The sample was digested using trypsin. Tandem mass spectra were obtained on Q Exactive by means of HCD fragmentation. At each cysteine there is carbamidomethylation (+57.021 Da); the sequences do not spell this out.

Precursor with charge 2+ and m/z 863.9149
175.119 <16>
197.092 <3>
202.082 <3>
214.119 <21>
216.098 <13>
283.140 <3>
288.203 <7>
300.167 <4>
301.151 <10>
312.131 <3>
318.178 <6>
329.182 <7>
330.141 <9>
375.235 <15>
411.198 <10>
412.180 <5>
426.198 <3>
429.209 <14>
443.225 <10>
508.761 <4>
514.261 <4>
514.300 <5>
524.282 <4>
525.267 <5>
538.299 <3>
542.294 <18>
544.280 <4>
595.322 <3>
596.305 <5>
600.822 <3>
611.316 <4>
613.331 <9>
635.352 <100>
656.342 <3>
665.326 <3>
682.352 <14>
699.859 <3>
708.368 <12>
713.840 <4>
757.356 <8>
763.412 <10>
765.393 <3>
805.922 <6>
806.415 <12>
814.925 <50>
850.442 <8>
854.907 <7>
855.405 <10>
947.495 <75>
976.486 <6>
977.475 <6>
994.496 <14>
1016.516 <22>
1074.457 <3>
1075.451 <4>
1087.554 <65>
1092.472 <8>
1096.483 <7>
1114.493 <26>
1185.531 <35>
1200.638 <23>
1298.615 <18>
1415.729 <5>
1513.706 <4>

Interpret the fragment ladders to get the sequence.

The precursor at m/z 863.9149, charge 2+, has a neutral mass of 1725.815 Da.

y fragments, read from the C-terminus, starting with one water and one proton (19.018):
y1 175.119: +156.101 = R
y2 288.203: +113.084 = L/I
y3 375.235: +87.032 = S
y4 538.299: +163.064 = Y
y5 635.352: +97.053 = P
y6 763.412: +128.060 = Q
y7 850.442: +87.030 = S
y8 947.495: +97.053 = P
y9 1114.493: +166.998 = S(+79.97)
y10 1185.531: +71.038 = A
y11 1298.615: +113.084 = L/I
y13 1513.706: +215.091 = perhaps N + T, or Q + S (order unknown)
From the last y ion up to MH+: 213.12 = perhaps G + R, or N + V (order unknown)

The b-ion series, read from the N-terminus, with a start of 1.007 (one proton):
b2 214.119: +213.112 = perhaps G + R, or N + V (order unknown)
b3 301.151: +87.032 = S
b4 429.209: +128.058 = Q
b5 542.294: +113.085 = L/I
b6 613.331: +71.037 = A
b? 1092.472: +479.141 = an unread stretch

That gives [gap 213.112]SQLAS[Phospho]PSQPYSLR; these steps do not settle the rest. Each L may be isoleucine.

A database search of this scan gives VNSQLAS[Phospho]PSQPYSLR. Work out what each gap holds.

Gap 213.112 -> VN (213.111)
Total: 1725.809 Da calculated, 1725.815 Da from the precursor.

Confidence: 99%
Annotation:
y5 635.352
y8 947.495
y10-H3PO4 1087.554
precursor-H3PO4(2+) 814.925
y10 1185.531
y9 1114.493
y11-H3PO4 1200.638
y9-H3PO4 1016.516
b2 214.119
b5 542.294
y11 1298.615
y1 175.119
y3 375.235
b10-H3PO4 994.496
b4 429.209
b7-H3PO4 682.352
internal SQ 216.098
y13-H3PO4(2+) 708.368
y6 763.412
precursor-NH3(2+) 855.405
internal NSQL 443.225
b4-H2O 411.198
b3 301.151
internal NSQ 330.141
b6 613.331
y7 850.442
y13(2+) 757.356
b10 1092.472
precursor-H2O(2+) 854.907
y9-H2O 1096.483
y2 288.203
internal SQL 329.182
b5-NH3 525.267
b4-NH3 412.180
a5 514.300
y13-H3PO4 1415.729
b6-NH3 596.305
y9-H3PO4(2+) 508.761
y10-H3PO4(2+) 544.280
b5-H2O 524.282
y13 1513.706
b10-NH3 1075.451
y12(2+) 713.840
b10-H2O 1074.457
b2-NH3 197.092
b6-H2O 595.322
internal NS 202.082
y4 538.299
y14-H3PO4(2+) 765.393
b3-H2O 283.140
y11-H3PO4(2+) 600.822
internal NSQ-H2O 312.131